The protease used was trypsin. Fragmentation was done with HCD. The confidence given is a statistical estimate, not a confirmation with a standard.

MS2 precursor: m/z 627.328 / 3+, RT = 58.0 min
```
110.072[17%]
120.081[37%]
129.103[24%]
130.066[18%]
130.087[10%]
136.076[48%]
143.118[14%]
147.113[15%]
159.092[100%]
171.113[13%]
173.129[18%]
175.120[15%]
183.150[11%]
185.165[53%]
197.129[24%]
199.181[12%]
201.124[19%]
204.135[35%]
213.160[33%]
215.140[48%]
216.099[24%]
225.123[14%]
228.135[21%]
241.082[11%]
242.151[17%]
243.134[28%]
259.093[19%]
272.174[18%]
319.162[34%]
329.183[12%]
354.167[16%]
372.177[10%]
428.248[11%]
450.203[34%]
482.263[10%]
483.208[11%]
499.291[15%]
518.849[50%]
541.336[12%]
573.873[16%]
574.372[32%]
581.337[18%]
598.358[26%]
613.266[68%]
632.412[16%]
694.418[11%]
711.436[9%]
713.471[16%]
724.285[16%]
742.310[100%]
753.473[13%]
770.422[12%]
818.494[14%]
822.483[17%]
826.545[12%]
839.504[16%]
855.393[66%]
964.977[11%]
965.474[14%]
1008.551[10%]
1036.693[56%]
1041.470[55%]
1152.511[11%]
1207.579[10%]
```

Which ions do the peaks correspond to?
- 147.113: y1 +K
- 204.135: y2 +G
- 319.162: y3 +D
- 450.203: y4 +M
- 613.266: y5 +Y
- 742.310: y6 +E
- 855.393: y7 +L
- 1041.470: y8 +W
- 213.160: b2 +IV
- 428.248: b4 +TN
- 541.336: b5 +L
- 598.358: b6 +G
- 711.436: b7 +L
- 839.504: b8 +Q
- 129.103: y1-H2O
- 130.087: y1-NH3
- 1152.511: y9-NH3
- 581.337: b6-NH3
- 694.418: b7-NH3
- 1008.551: b9-NH3
- 185.165: a2
- 143.118: LG-CO internal
- 171.113: LG internal
- 173.129: VT-CO internal
- 201.124: VT internal
- 215.140: LE-CO internal
- 216.099: TN internal
- 225.123: LE-H2O internal
- 228.135: NL internal
- 242.151: LQ internal
- 243.134: LE internal
- 329.183: TNL internal
- 136.076: imm Y
- 159.092: imm W

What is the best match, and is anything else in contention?
IVTNLGLQWLEYMDGK, probability 0.99

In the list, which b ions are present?
b2, b4, b5, b6, b7 and b8.

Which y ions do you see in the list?
y1, y2, y3, y4, y5, y6, y7 and y8.

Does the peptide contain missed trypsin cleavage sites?
No, none.

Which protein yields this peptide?
Extracellular matrix organizing protein FRAS1 (FRAS1, Q86XX4), residues 2442 to 2457.